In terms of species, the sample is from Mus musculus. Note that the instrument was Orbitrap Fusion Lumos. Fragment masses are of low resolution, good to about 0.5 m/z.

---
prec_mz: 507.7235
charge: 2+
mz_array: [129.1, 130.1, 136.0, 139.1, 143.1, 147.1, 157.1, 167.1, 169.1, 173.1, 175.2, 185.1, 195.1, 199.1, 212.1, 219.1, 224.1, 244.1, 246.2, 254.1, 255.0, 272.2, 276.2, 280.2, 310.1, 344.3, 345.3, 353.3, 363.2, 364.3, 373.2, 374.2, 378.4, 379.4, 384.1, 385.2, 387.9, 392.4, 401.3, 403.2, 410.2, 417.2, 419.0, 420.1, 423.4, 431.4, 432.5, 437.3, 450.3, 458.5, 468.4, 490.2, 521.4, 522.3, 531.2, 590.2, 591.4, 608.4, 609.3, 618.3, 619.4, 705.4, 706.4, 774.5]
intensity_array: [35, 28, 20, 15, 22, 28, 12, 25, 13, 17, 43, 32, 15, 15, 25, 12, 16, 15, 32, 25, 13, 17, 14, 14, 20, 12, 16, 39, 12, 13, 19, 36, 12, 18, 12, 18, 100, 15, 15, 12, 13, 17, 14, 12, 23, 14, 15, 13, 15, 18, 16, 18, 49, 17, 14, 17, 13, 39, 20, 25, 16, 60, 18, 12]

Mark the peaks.
  143.1 b2
  175.2 y1
  212.1 b3-H3PO4
  246.2 y2
  310.1 b3
  353.3 y6²⁺
  374.2 y3
  387.9 y7-H3PO4²⁺
  521.4 y4
  522.3 y4 M+1
  608.4 y5
  609.3 y5 M+1
  705.4 y6
  706.4 y6 M+1
  774.5 y7-H3PO4

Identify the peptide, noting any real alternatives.
AAS[Phospho]PSFQAR - 0.99

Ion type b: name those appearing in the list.
b2 and b3.

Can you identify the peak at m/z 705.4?
Assignment for m/z 705.4: y6, i.e. the last 6 residues (PSFQAR), charge 1+.